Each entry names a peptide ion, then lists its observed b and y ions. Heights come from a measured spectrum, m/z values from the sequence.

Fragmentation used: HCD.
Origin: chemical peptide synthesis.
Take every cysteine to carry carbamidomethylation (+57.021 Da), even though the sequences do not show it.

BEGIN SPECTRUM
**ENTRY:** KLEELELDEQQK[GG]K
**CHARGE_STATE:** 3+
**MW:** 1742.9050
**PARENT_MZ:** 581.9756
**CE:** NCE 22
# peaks
147.113,26 [y1]
242.186,5 [b2]
259.158,3 [y3(2+)]
307.181,1 [b5(2+)]
323.188,16 [y4(2+)]
371.229,10 [b3]
371.703,11 [b6(2+)]
387.709,29 [y5(2+)]
389.251,29 [y2]
428.245,7 [b7(2+)]
445.222,39 [y6(2+)]
485.758,16 [b8(2+)]
500.271,26 [b4]
501.764,45 [y7(2+)]
517.309,51 [y3]
550.280,19 [b9(2+)]
566.286,11 [y8(2+)]
613.356,40 [b5]
622.828,9 [y9(2+)]
645.368,44 [y4]
678.338,7 [b11(2+)]
687.349,6 [y10(2+)]
742.398,100 [b6]
751.870,20 [y11(2+)]
774.410,29 [y5]
799.407,24 [b12(2+)]
808.412,38 [y12(2+)]
855.482,32 [b7]
889.437,37 [y6]
970.509,42 [b8]
1002.521,9 [y7]
1099.552,13 [b9]
1131.564,2 [y8]
1227.610,4 [b10]
END SPECTRUM

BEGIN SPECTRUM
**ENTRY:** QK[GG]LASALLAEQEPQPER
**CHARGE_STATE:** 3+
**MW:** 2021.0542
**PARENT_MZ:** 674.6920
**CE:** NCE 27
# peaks
175.119,6 [y1]
304.162,1 [y2]
313.666,16 [y5(2+)]
357.201,2 [b6(2+)]
371.204,1 [b2]
401.214,36 [y3]
413.743,11 [b7(2+)]
442.217,3 [y7(2+)]
470.285,13 [b8(2+)]
484.288,2 [b3]
505.803,8 [b9(2+)]
529.273,4 [y4]
555.325,2 [b4]
570.325,4 [b10(2+)]
598.799,1 [y10(2+)]
626.326,100 [y5]
634.354,1 [b11(2+)]
642.357,3 [b5]
690.859,2 [y12(2+)]
698.875,2 [b12(2+)]
713.394,13 [b6]
755.368,28 [y6]
826.478,36 [b7]
883.427,30 [y7]
939.562,14 [b8]
1010.599,9 [b9]
1012.469,22 [y8]
1083.506,20 [y9]
1139.642,5 [b10]
1196.591,3 [y10]
1396.743,3 [b12]
END SPECTRUM

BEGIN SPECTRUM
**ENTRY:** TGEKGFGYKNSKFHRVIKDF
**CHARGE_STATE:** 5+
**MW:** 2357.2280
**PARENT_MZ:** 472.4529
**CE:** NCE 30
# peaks
159.076,38 [b2]
166.086,100 [y1]
281.113,21 [y2]
354.535,5 [y8(3+)]
409.208,13 [y3]
457.764,23 [y7(2+)]
464.258,10 [y11(3+)]
473.235,87 [b5]
506.956,21 [y12(3+)]
522.292,10 [y4]
531.298,44 [y8(2+)]
561.311,44 [y13(3+)]
580.318,56 [y14(3+)]
595.346,13 [y9(2+)]
629.341,8 [y15(3+)]
638.862,23 [y10(2+)]
648.348,67 [y16(3+)]
649.330,21 [b12(2+)]
691.046,21 [y17(3+)]
693.381,8 [b18(3+)]
695.883,44 [y11(2+)]
759.931,15 [y12(2+)]
869.973,5 [y14(2+)]
914.521,8 [y7]
END SPECTRUM

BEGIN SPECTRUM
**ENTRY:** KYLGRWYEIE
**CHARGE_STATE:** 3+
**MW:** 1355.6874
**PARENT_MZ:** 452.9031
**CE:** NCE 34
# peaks
148.060,100 [y1]
261.145,7 [y2]
292.166,4 [b2]
402.729,2 [b6(2+)]
405.250,2 [b3]
484.261,11 [b7(2+)]
548.782,26 [b8(2+)]
605.324,2 [b9(2+)]
618.372,2 [b5]
804.452,1 [b6]
967.515,2 [b7]
1096.557,11 [b8]
END SPECTRUM

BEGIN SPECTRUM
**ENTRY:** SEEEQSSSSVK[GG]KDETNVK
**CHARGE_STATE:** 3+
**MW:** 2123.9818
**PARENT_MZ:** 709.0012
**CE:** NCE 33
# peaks
147.113,10 [y1]
217.082,93 [b2]
246.181,6 [y2]
346.124,27 [b3]
360.224,5 [y3]
417.222,3 [y7(2+)]
461.272,10 [y4]
475.167,10 [b4]
538.291,7 [y8(2+)]
587.825,6 [y9(2+)]
590.314,11 [y5]
631.341,16 [y10(2+)]
674.857,23 [y11(2+)]
705.341,21 [y6]
718.373,39 [y12(2+)]
761.889,100 [y13(2+)]
825.918,53 [y14(2+)]
833.436,23 [y7]
890.440,56 [y15(2+)]
954.961,88 [y16(2+)]
1075.574,22 [y8]
1261.675,6 [y10]
1348.707,7 [y11]
END SPECTRUM

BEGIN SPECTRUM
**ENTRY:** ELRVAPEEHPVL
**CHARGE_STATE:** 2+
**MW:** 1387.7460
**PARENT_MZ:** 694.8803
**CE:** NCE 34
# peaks
132.102,2 [y1]
231.170,12 [y2]
243.134,2 [b2]
328.223,51 [y3]
333.700,1 [b6(2+)]
399.235,6 [b3]
462.743,2 [b8(2+)]
465.282,3 [y4]
498.303,3 [b4]
531.272,58 [b9(2+)]
569.341,13 [b5]
579.799,15 [b10(2+)]
594.325,2 [y5]
629.333,13 [b11(2+)]
630.359,4 [y11(2+)]
666.393,5 [b6]
795.436,31 [b7]
820.420,3 [y7]
924.479,100 [b8]
1061.537,66 [b9]
END SPECTRUM